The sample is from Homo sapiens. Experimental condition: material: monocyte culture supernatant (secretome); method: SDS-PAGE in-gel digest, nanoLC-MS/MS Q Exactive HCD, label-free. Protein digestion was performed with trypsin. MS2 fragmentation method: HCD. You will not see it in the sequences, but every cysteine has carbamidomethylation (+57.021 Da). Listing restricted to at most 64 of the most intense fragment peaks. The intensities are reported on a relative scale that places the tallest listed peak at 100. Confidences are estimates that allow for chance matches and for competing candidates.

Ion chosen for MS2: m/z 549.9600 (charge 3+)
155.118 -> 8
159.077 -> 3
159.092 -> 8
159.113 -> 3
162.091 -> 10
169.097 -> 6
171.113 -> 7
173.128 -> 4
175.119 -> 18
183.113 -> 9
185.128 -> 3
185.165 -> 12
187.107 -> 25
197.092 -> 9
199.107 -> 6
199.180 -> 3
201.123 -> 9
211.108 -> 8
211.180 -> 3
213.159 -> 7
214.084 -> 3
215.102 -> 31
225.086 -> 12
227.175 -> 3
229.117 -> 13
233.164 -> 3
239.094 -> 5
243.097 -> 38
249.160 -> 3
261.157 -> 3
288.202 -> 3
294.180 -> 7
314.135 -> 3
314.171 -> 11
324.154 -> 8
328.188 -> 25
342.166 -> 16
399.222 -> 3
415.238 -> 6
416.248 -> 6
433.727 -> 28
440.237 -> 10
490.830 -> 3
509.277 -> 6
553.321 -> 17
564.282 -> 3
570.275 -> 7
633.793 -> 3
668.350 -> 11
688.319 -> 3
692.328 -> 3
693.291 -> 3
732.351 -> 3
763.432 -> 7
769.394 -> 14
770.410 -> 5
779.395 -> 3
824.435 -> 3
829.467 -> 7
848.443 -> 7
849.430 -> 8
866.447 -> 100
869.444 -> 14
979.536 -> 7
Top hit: (ac)-EAVLDVIPTDIHQR (firm)
Elemental formula: C72H118N20O24
Calculated mass: 1646.8628 Da
Backbone bonds with an ion: 10 of 13
From protein: Fructose-1,6-bisphosphatase 1 (FBP1, P09467)
Species: Homo sapiens
Neutral mass: 1646.858 Da
Assigned peaks:
155.118 -> 8 = unknown
159.077 -> 3 = unknown
159.092 -> 8 = unknown
159.113 -> 3 = unknown
162.091 -> 10 = unknown
169.097 -> 6 = unknown
171.113 -> 7 = internal AV
173.128 -> 4 = unknown
175.119 -> 18 = y1
183.113 -> 9 = unknown
185.128 -> 3 = unknown
185.165 -> 12 = internal VL-28
187.107 -> 25 = unknown
197.092 -> 9 = unknown
199.107 -> 6 = internal PT
199.180 -> 3 = unknown
201.123 -> 9 = internal LD-28
211.108 -> 8 = unknown
211.180 -> 3 = unknown
213.159 -> 7 = internal VL
214.084 -> 3 = unknown
215.102 -> 31 = a2
225.086 -> 12 = b2-18
227.175 -> 3 = unknown
229.117 -> 13 = internal LD
233.164 -> 3 = unknown
239.094 -> 5 = unknown
243.097 -> 38 = b2
249.160 -> 3 = unknown
261.157 -> 3 = unknown
288.202 -> 3 = unknown
294.180 -> 7 = unknown
314.135 -> 3 = internal PTD
314.171 -> 11 = a3
324.154 -> 8 = b3-18
328.188 -> 25 = internal VLD
342.166 -> 16 = b3
399.222 -> 3 = internal AVLD
415.238 -> 6 = unknown
416.248 -> 6 = unknown
433.727 -> 28 = y7^2
440.237 -> 10 = y3
490.830 -> 3 = unknown
509.277 -> 6 = unknown
553.321 -> 17 = y4
564.282 -> 3 = unknown
570.275 -> 7 = b5
633.793 -> 3 = unknown
668.350 -> 11 = y5
688.319 -> 3 = unknown
692.328 -> 3 = unknown
693.291 -> 3 = unknown
732.351 -> 3 = unknown
763.432 -> 7 = unknown
769.394 -> 14 = y6
770.410 -> 5 = unknown
779.395 -> 3 = unknown
824.435 -> 3 = precursor^2
829.467 -> 7 = unknown
848.443 -> 7 = y7-18
849.430 -> 8 = unknown
866.447 -> 100 = y7
869.444 -> 14 = unknown
979.536 -> 7 = y8